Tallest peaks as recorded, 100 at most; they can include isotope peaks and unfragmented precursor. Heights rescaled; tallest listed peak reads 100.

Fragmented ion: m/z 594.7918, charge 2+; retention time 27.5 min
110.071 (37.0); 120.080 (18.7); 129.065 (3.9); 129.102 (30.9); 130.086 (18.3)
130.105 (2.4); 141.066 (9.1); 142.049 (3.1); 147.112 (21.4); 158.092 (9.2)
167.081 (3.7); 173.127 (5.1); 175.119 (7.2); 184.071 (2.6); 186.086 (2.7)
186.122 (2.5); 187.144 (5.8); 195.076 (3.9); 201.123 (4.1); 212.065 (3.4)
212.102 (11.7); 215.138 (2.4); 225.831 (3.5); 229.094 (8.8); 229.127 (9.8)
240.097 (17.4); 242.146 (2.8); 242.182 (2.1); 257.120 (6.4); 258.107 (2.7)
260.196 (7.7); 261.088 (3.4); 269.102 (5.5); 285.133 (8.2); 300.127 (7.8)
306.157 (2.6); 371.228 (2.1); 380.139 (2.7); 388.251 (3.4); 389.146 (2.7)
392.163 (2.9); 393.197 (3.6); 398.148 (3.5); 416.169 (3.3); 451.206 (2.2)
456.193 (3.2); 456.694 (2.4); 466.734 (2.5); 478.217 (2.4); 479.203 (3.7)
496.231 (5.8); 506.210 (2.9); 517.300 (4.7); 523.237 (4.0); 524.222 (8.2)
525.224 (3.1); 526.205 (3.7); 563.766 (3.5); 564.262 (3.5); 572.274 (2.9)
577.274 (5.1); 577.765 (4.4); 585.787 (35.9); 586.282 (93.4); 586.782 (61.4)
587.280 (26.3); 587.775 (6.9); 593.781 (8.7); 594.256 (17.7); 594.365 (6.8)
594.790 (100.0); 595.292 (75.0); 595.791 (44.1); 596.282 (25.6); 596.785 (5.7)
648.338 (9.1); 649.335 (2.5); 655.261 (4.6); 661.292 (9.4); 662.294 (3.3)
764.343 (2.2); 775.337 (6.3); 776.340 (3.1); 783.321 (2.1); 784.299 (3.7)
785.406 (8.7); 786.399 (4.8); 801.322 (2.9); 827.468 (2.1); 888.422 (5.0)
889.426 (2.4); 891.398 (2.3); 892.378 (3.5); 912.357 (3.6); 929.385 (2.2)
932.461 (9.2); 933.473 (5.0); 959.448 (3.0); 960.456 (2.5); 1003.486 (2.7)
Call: [Carbamidomethyl]-QAFHMEQLK
Confidence: 0.80
Alternatives: none
Precursor neutral mass: 1187.569 Da
Peak identities:
y1: 147.112
y2: 260.196
y3: 388.251
y4: 517.300
y5: 648.338
y6: 785.406
y6^2: 393.197
y7: 932.461
y7^2: 466.734
y8: 1003.486
b1: 186.086
b2: 257.120
b6: 801.322
b7: 929.385
y1-18: 129.102
y1-17: 130.086
y3-17: 371.228
b2-17: 240.097
b4-18: 523.237
b4-17: 524.222
b5-17: 655.261
b6-18: 783.321
b6-17: 784.299
b6-18^2: 392.163
b7-17: 912.357
b7-18^2: 456.193
a1: 158.092
a2: 229.127
precursor-18^2: 585.787
precursor-17^2: 586.282
precursor^2: 594.790
int(QL): 242.146
int(EQ): 258.107
int(ME): 261.088
int(FH): 285.133
int(HME-18): 380.139
int(MEQ): 389.146
int(HME): 398.148
int(HMEQ): 526.205
imm(H): 110.071
imm(F): 120.080
y1-18 M+1: 130.105
b7-18^2 M+1: 456.694
b4-17 M+1: 525.224
precursor-17^2 M+1: 586.782
precursor-17^2 M+2: 587.280
precursor^2 M+1: 595.292
precursor^2 M+2: 595.791

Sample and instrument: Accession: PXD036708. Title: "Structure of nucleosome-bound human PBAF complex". The sample was prepared from Homo sapiens. The digesting enzyme was trypsin. Spectra were acquired by HCD fragmentation; the instrument was Q Exactive.